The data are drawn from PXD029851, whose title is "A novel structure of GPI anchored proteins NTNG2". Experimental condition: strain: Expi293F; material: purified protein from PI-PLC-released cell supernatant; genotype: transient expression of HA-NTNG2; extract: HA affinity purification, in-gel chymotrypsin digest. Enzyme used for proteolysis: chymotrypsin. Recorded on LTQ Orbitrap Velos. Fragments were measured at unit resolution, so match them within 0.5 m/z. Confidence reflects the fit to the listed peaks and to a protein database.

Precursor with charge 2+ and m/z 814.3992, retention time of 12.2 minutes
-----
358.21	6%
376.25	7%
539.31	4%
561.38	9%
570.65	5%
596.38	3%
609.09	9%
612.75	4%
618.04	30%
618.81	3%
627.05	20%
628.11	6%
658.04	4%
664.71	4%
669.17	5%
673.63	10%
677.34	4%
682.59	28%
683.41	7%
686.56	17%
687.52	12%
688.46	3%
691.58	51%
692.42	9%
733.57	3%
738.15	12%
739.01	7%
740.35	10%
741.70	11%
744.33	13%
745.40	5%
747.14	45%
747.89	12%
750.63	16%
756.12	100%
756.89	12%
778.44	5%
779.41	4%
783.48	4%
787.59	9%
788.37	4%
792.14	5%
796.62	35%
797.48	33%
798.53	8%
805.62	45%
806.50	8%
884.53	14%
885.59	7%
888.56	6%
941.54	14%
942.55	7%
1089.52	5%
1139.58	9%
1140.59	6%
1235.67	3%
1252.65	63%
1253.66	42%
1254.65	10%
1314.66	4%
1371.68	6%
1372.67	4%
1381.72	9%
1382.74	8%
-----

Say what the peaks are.
376.25 -> y3, 744.33 -> y7, 888.56 -> y9, 1089.52 -> y12, 1314.66 -> y14, 658.04 -> y14++, 1371.68 -> y15, 686.56 -> y15++, 750.63 -> y16++, 539.31 -> b6, 596.38 -> b7, 740.35 -> b9, 884.53 -> b11, 941.54 -> b12, 1139.58 -> b14, 1252.65 -> b15, 627.05 -> b15++, 1381.72 -> b16, 691.58 -> b16++, 756.12 -> b17++, 358.21 -> y3-H2O, 1235.67 -> b15-NH3, 805.62 -> parent-H2O++, 745.40 -> y7 M+1, 885.59 -> b11 M+1, 942.55 -> b12 M+1, 1140.59 -> b14 M+1, 1253.66 -> b15 M+1, 1372.67 -> y15 M+1, 1382.74 -> b16 M+1

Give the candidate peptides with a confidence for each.
GAQGPKGGSGSGPTIEEV [0.99]

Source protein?
Heat shock 70 kDa protein 1A (HSPA1A, P0DMV8), residues 623 to 640.

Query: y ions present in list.
y3, y7, y9, y12, y14, y15 and y16.

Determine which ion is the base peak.
The signal at m/z 756.12 corresponds to b17++, namely the first 17 residues (GAQGPKGGSGSGPTIEE), charge 2+.

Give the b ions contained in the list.
b6, b7, b9, b11, b12, b14, b15, b16 and b17.